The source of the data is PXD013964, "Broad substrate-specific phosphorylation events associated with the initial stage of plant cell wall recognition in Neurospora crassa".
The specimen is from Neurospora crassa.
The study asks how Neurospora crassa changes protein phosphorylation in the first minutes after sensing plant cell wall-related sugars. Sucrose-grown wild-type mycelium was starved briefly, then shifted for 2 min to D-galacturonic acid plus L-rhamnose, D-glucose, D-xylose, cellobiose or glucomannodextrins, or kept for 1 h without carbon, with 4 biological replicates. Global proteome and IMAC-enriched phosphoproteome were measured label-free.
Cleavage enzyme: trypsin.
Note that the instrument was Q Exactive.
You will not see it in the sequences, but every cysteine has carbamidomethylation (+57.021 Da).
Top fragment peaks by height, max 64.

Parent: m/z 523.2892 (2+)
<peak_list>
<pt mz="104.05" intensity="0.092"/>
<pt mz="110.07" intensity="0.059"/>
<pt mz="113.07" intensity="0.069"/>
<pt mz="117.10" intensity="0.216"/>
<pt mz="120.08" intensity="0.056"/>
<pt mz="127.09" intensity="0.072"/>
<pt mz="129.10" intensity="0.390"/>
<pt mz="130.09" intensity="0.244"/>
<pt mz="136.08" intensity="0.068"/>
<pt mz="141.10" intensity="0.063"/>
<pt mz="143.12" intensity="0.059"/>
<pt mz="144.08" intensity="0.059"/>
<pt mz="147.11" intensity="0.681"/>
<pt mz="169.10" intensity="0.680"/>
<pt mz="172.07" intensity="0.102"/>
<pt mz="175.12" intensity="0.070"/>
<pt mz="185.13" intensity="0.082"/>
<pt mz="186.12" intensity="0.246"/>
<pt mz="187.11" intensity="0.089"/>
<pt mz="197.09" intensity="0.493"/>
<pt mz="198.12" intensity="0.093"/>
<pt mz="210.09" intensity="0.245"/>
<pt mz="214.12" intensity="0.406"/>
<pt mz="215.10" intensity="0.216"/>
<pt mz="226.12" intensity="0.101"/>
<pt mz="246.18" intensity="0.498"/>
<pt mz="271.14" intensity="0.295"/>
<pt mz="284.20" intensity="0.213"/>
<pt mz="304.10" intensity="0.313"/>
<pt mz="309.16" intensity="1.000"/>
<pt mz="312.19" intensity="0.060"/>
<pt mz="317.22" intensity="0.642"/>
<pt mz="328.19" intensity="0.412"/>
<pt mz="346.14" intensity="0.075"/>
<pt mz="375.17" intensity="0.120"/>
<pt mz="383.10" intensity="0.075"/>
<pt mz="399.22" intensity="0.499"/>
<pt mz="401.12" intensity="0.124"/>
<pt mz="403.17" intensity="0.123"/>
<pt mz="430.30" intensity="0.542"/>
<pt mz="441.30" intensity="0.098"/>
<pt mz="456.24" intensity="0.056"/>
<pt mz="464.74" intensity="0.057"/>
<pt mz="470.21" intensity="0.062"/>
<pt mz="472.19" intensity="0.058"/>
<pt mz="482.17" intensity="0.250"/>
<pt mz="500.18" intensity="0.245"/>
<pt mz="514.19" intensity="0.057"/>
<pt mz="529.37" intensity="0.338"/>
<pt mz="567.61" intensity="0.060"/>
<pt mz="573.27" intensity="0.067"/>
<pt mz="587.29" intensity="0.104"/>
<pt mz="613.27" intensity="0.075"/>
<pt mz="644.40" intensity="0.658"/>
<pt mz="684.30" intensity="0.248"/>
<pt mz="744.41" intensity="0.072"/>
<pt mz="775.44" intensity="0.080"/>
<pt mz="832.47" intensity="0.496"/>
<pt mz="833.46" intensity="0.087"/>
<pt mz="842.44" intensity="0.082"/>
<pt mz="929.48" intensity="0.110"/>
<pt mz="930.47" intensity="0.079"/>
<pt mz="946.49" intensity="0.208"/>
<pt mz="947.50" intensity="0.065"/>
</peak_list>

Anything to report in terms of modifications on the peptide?
No reportable modification.

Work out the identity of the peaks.
147.11 -> y1 +K, 246.18 -> y2 +V, 317.22 -> y3 +A, 430.30 -> y4 +L, 529.37 -> y5 +V, 644.40 -> y6 +D, 775.44 -> y7 +M, 832.47 -> y8 +G, 214.12 -> b2 +VN, 271.14 -> b3 +G, 129.10 -> y1-H2O, 130.09 -> y1-NH3, 929.48 -> y9-NH3, 197.09 -> b2-NH3, 500.18 -> b5-NH3, 186.12 -> a2, 144.08 -> int(NG-CO), 172.07 -> int(NG), 185.13 -> int(LA), 187.11 -> int(DV-CO), 215.10 -> int(DV), 284.20 -> int(VLA), 304.10 -> int(GMD), 328.19 -> int(DVL), 346.14 -> int(MDV), 399.22 -> int(DVLA), 403.17 -> int(GMDV), 104.05 -> immonium M

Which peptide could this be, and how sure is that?
VNGMDVLAVK - near certain

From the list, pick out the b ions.
b2 and b3.

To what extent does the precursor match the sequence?
The calculated m/z comes out at 523.2892, for an error of +0.1 ppm.